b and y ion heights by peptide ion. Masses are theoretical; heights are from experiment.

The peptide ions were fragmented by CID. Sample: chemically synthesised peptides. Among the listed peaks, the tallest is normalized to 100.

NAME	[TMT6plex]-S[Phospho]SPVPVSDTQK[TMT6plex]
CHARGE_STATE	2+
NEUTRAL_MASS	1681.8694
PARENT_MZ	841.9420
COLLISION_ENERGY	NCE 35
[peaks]
m=376.276;h=11 "y1",
m=397.169;h=16 "b1",
m=404.224;h=2 "y5 2+",
m=484.201;h=7 "b2",
m=502.285;h=3 "y7 2+",
m=504.334;h=5 "y2",
m=581.253;h=4 "b3",
m=600.345;h=8 "y9 2+",
m=605.382;h=77 "y3",
m=643.861;h=1 "y10 2+",
m=680.322;h=54 "b4",
m=720.409;h=8 "y4",
m=777.375;h=1 "b5",
m=807.441;h=40 "y5",
m=876.443;h=23 "b6",
m=906.509;h=2 "y6",
m=963.475;h=2 "b7",
m=1003.562;h=100 "y7",
m=1078.502;h=37 "b8",
m=1102.631;h=6 "y8",
m=1199.683;h=54 "y9",
m=1286.715;h=37 "y10",
m=1307.608;h=3 "b10"

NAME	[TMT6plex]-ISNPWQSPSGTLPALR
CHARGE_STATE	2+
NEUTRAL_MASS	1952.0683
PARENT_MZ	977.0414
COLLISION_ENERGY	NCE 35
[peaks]
m=343.254;h=18 "b1",
m=430.286;h=16 "b2",
m=456.293;h=22 "y4",
m=499.785;h=4 "y10 2+",
m=544.329;h=52 "b3",
m=569.377;h=7 "y5",
m=641.382;h=9 "b4",
m=670.425;h=3 "y6",
m=705.380;h=2 "y13 2+",
m=727.446;h=7 "y7",
m=814.478;h=5 "y8",
m=827.461;h=20 "b5",
m=911.531;h=61 "y9",
m=955.520;h=61 "b6",
m=998.563;h=61 "y10",
m=1042.552;h=33 "b7",
m=1126.621;h=23 "y11",
m=1226.637;h=4 "b9",
m=1283.658;h=2 "b10",
m=1312.701;h=12 "y12",
m=1384.706;h=9 "b11",
m=1409.754;h=100 "y13",
m=1497.790;h=21 "b12",
m=1523.797;h=18 "y14",
m=1594.843;h=2 "b13",
m=1610.828;h=53 "y15",
m=1665.880;h=3 "b14",
m=1778.964;h=12 "b15"

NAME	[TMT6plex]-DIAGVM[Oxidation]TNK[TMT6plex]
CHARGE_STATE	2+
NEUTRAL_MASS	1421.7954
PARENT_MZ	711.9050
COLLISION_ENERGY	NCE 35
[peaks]
m=345.197;h=88 "b1",
m=376.276;h=30 "y1",
m=458.281;h=71 "b2",
m=490.319;h=29 "y2",
m=529.318;h=87 "b3",
m=539.810;h=4 "y8 2+",
m=586.340;h=43 "b4",
m=591.366;h=42 "y3",
m=685.408;h=100 "b5",
m=738.402;h=47 "y4",
m=832.444;h=18 "b6",
m=837.470;h=9 "y5",
m=894.492;h=63 "y6",
m=933.491;h=10 "b7",
m=965.529;h=67 "y7",
m=1047.534;h=17 "b8",
m=1078.613;h=39 "y8"

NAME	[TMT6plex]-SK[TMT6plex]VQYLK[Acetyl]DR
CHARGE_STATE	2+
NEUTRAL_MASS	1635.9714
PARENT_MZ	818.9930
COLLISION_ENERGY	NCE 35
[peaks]
m=290.146;h=1 "y2",
m=317.202;h=1 "b1",
m=432.732;h=2 "y6 2+",
m=451.297;h=6 "b4 2+",
m=460.251;h=6 "y3",
m=532.829;h=14 "b5 2+",
m=573.336;h=7 "y4",
m=589.371;h=15 "b6 2+",
m=660.896;h=13 "y8 2+",
m=674.460;h=43 "b2",
m=731.937;h=100 "b8 2+",
m=736.399;h=14 "y5",
m=773.529;h=16 "b3",
m=864.457;h=9 "y6",
m=901.587;h=15 "b4",
m=963.526;h=13 "y7",
m=1064.651;h=11 "b5",
m=1177.734;h=10 "b6",
m=1320.784;h=4 "y8",
m=1347.840;h=4 "b7",
m=1462.867;h=67 "b8"

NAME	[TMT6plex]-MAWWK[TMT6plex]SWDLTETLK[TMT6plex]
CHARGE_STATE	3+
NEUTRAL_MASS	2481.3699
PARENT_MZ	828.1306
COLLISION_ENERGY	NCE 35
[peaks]
m=361.211;h=4 "b1",
m=376.276;h=9 "y1",
m=432.248;h=6 "b2",
m=489.360;h=5 "y2",
m=581.336;h=10 "b5 2+",
m=590.407;h=13 "y3",
m=618.327;h=5 "b3",
m=624.852;h=8 "b6 2+",
m=717.891;h=4 "b7 2+",
m=719.450;h=9 "y4",
m=775.405;h=100 "b8 2+",
m=804.406;h=4 "b4",
m=820.498;h=4 "y5",
m=831.947;h=2 "b9 2+",
m=839.993;h=1 "y10 2+",
m=882.471;h=9 "b10 2+",
m=933.032;h=9 "y11 2+",
m=933.582;h=38 "y6",
m=946.992;h=14 "b11 2+",
m=997.516;h=7 "b12 2+",
m=1026.072;h=9 "y12 2+",
m=1048.609;h=8 "y7",
m=1054.058;h=2 "b13 2+",
m=1061.590;h=11 "y13 2+",
m=1161.664;h=1 "b5",
m=1234.688;h=3 "y8",
m=1321.720;h=4 "y9",
m=1549.803;h=1 "b8"

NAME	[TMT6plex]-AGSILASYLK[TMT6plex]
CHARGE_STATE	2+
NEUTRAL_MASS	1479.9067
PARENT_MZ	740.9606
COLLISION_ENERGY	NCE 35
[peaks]
m=301.207;h=12 "b1",
m=358.229;h=12 "b2",
m=376.276;h=55 "y1",
m=445.261;h=50 "b3",
m=489.360;h=43 "y2",
m=558.345;h=71 "b4",
m=590.861;h=8 "y9 2+",
m=652.423;h=34 "y3",
m=671.429;h=100 "b5",
m=742.466;h=4 "b6",
m=810.492;h=80 "y5",
m=829.498;h=40 "b7",
m=923.576;h=74 "y6",
m=992.561;h=17 "b8",
m=1036.660;h=21 "y7",
m=1105.646;h=32 "b9",
m=1123.692;h=18 "y8",
m=1180.714;h=30 "y9"

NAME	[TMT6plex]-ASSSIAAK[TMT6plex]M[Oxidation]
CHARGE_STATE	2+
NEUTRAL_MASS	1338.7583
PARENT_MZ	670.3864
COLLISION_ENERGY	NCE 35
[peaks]
m=301.207;h=11 "b1",
m=388.239;h=6 "b2",
m=475.271;h=5 "b3",
m=523.311;h=6 "y2",
m=562.303;h=13 "b4",
m=587.863;h=100 "b8 2+",
m=594.348;h=8 "y3",
m=675.387;h=8 "b5",
m=746.425;h=14 "b6",
m=778.469;h=4 "y5",
m=817.462;h=10 "b7",
m=865.501;h=4 "y6",
m=952.534;h=4 "y7",
m=1039.566;h=8 "y8"

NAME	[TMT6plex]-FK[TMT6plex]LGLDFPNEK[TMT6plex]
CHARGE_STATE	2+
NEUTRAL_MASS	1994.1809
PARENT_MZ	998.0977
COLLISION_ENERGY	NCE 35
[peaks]
m=376.276;h=9 "y1",
m=377.239;h=2 "b1",
m=505.318;h=4 "y2",
m=566.860;h=4 "b6 2+",
m=619.361;h=4 "y3",
m=640.394;h=1 "b7 2+",
m=716.414;h=22 "y4",
m=734.497;h=15 "b2",
m=745.942;h=1 "b9 2+",
m=809.982;h=9 "y10 2+",
m=847.581;h=12 "b3",
m=863.482;h=86 "y5",
m=904.602;h=7 "b4",
m=978.509;h=7 "y6",
m=1017.686;h=6 "b5",
m=1091.593;h=2 "y7",
m=1132.713;h=100 "b6",
m=1148.615;h=12 "y8",
m=1261.699;h=8 "y9",
m=1279.781;h=13 "b7",
m=1490.877;h=2 "b9",
m=1618.957;h=2 "y10",
m=1619.920;h=7 "b10"

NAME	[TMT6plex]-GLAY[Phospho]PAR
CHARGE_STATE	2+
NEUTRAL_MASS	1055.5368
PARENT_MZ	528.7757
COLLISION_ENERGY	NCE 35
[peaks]
m=175.119;h=37 "y1",
m=246.156;h=1 "y2",
m=287.192;h=16 "b1",
m=343.209;h=23 "y3",
m=385.683;h=2 "y6 2+",
m=400.276;h=29 "b2",
m=471.313;h=38 "b3",
m=586.238;h=11 "y4",
m=657.276;h=27 "y5",
m=714.343;h=100 "b4",
m=770.360;h=14 "y6",
m=811.395;h=4 "b5",
m=882.432;h=97 "b6"

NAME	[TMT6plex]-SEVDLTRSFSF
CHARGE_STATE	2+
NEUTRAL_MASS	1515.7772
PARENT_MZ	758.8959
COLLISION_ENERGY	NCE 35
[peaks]
m=253.118;h=2 "y2",
m=317.202;h=4 "b1",
m=446.245;h=18 "b2",
m=515.790;h=16 "b7 2+",
m=545.313;h=13 "b3",
m=559.306;h=6 "b8 2+",
m=632.840;h=8 "b9 2+",
m=643.320;h=4 "y5",
m=660.340;h=100 "b4",
m=676.356;h=23 "b10 2+",
m=744.367;h=12 "y6",
m=773.424;h=13 "b5",
m=857.452;h=91 "y7",
m=874.472;h=8 "b6",
m=972.479;h=12 "y8",
m=1071.547;h=15 "y9",
m=1200.589;h=5 "y10"

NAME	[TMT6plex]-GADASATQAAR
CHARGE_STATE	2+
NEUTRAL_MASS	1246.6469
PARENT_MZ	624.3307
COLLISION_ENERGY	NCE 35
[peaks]
m=287.192;h=4 "b1",
m=317.193;h=1 "y3",
m=358.229;h=6 "b2",
m=445.252;h=2 "y4",
m=473.256;h=97 "b3",
m=544.293;h=9 "b4",
m=546.299;h=6 "y5",
m=617.337;h=3 "y6",
m=631.325;h=7 "b5",
m=702.362;h=19 "b6",
m=704.369;h=7 "y7",
m=775.406;h=100 "y8",
m=803.410;h=9 "b7",
m=890.433;h=8 "y9",
m=931.468;h=9 "b8",
m=961.470;h=4 "y10",
m=1002.505;h=10 "b9",
m=1073.542;h=15 "b10"

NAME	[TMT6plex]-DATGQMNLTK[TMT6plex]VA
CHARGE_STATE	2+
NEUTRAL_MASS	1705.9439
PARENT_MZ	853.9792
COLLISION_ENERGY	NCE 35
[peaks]
m=345.197;h=16 "b1",
m=416.234;h=8 "b2",
m=517.282;h=9 "b3",
m=546.381;h=10 "y3",
m=574.303;h=6 "b4",
m=647.429;h=15 "y4",
m=681.884;h=7 "y11 2+",
m=702.362;h=19 "b5",
m=759.921;h=77 "b10 2+",
m=760.513;h=45 "y5",
m=809.455;h=100 "b11 2+",
m=833.402;h=13 "b6",
m=874.556;h=12 "y6",
m=947.445;h=14 "b7",
m=1005.596;h=16 "y7",
m=1060.529;h=12 "b8",
m=1133.655;h=5 "y8",
m=1161.577;h=7 "b9",
m=1190.677;h=17 "y9",
m=1291.724;h=10 "y10",
m=1362.761;h=15 "y11"

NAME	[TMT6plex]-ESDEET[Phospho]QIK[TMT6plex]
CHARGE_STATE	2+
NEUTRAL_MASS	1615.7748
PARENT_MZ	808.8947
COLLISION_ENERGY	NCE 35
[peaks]
m=359.213;h=18 "b1",
m=376.276;h=51 "y1",
m=446.245;h=10 "b2",
m=464.241;h=7 "y5 2+",
m=489.360;h=25 "y2",
m=561.272;h=100 "b3",
m=586.276;h=3 "y7 2+",
m=617.418;h=84 "y3",
m=629.792;h=3 "y8 2+",
m=690.314;h=31 "b4",
m=798.432;h=8 "y4",
m=819.357;h=20 "b5",
m=927.475;h=5 "y5",
m=1000.371;h=3 "b6",
m=1056.518;h=14 "y6",
m=1128.430;h=4 "b7",
m=1171.545;h=3 "y7",
m=1241.514;h=26 "b8",
m=1258.577;h=8 "y8"

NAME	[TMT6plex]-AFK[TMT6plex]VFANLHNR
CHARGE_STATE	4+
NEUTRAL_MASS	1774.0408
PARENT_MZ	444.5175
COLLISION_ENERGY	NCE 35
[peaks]
m=175.119;h=4 "y1",
m=213.614;h=17 "y3 2+",
m=270.156;h=13 "y4 2+",
m=289.162;h=34 "y2",
m=301.207;h=4 "b1",
m=327.178;h=9 "y5 2+",
m=362.696;h=4 "y6 2+",
m=403.270;h=58 "b3 2+",
m=426.221;h=76 "y3",
m=436.230;h=26 "y7 2+",
m=452.805;h=100 "b4 2+",
m=492.288;h=2 "y10 3+",
m=496.303;h=12 "b9 3+",
m=526.339;h=53 "b5 2+",
m=534.317;h=22 "b10 3+",
m=539.305;h=18 "y4",
m=561.857;h=45 "b6 2+",
m=618.879;h=92 "b7 2+",
m=653.348;h=16 "y5",
m=664.393;h=2 "y9 2+",
m=675.421;h=22 "b8 2+",
m=724.385;h=7 "y6",
m=871.453;h=1 "y7"